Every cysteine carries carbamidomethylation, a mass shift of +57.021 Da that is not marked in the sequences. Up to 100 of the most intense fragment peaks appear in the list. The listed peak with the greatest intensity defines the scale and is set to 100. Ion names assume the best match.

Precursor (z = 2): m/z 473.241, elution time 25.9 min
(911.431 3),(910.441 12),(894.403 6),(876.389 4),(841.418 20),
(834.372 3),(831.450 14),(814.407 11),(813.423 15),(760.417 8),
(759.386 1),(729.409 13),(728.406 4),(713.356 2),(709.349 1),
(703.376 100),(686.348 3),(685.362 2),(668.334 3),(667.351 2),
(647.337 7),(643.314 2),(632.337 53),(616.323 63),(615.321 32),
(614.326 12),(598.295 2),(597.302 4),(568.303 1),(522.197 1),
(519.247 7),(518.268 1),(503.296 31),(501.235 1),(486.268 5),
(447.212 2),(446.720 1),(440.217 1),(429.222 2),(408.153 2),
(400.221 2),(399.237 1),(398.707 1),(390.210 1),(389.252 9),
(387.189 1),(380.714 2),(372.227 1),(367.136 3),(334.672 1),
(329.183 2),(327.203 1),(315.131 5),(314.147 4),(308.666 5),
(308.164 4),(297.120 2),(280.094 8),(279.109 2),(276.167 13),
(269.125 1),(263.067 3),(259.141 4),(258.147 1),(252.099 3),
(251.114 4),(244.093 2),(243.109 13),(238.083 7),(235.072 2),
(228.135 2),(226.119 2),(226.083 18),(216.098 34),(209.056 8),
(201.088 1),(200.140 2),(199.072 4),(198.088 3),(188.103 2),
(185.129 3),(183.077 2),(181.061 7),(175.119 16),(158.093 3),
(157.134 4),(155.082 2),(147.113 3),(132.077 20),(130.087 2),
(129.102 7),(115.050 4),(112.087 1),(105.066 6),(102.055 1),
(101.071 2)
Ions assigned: nothing assigned
Peptide: unidentified

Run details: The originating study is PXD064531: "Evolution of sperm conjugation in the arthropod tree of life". The proteins had been digested by trypsin. The instrument was Orbitrap Fusion Lumos.